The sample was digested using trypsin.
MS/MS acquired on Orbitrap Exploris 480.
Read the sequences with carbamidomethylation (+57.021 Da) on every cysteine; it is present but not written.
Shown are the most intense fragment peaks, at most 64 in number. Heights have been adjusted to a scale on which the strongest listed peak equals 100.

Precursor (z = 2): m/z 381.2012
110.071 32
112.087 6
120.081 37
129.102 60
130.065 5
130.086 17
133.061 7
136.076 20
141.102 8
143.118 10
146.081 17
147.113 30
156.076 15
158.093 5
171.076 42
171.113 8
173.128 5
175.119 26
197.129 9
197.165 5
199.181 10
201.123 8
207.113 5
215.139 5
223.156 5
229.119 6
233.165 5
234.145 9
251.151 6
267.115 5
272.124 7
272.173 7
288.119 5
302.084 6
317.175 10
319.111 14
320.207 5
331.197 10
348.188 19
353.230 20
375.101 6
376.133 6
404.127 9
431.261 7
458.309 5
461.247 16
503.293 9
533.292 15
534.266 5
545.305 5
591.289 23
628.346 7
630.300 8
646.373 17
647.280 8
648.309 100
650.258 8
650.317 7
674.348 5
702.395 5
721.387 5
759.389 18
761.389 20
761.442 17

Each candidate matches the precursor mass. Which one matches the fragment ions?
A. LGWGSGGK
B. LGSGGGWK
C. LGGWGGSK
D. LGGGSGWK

C
Matching b and y ions: 5 for A, 4 for B, 7 for C and 5 for D.

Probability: 99%
Fragment annotation: y7 648.309, y1-H2O 129.102, y1 147.113, y6 591.289, precursor 761.389, y4 348.188, y1-NH3 130.086, a2 143.118, y2 234.145, b2 171.113, y7-H2O 630.300, y5 534.266